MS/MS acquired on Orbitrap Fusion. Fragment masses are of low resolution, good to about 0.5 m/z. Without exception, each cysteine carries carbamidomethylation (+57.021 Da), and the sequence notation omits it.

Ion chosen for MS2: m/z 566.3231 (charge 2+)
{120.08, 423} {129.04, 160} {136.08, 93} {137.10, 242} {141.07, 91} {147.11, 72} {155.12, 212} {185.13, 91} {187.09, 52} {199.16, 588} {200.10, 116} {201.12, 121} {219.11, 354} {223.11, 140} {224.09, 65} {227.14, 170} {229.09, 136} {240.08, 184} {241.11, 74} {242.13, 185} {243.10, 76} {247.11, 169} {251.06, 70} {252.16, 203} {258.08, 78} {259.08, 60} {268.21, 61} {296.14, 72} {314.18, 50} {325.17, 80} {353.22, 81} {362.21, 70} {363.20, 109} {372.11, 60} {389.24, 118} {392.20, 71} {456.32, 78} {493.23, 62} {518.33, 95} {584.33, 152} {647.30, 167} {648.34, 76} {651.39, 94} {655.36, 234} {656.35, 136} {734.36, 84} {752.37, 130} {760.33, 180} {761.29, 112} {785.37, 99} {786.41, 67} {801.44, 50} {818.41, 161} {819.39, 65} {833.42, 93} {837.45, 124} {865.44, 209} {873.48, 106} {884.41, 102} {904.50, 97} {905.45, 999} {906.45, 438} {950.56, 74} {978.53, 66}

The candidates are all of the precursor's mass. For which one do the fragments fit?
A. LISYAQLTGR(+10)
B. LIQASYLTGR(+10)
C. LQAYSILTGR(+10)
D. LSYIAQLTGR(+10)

A: LISYAQLTGR(+10). The b and y ion matches total 9 for A, 7 for B, 5 for C and 6 for D.

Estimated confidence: 0.99
Fragment annotation: 185.13 -> y1, 242.13 -> y2, 456.32 -> y4, 584.33 -> y5, 655.36 -> y6, 818.41 -> y7, 905.45 -> y8, 227.14 -> b2, 314.18 -> b3, 325.17 -> y3-H2O, 801.44 -> y7-NH3, 296.14 -> b3-H2O, 873.48 -> b8-NH3, 199.16 -> a2, 136.08 -> imm. Y, 819.39 -> y7 iso1, 906.45 -> y8 iso1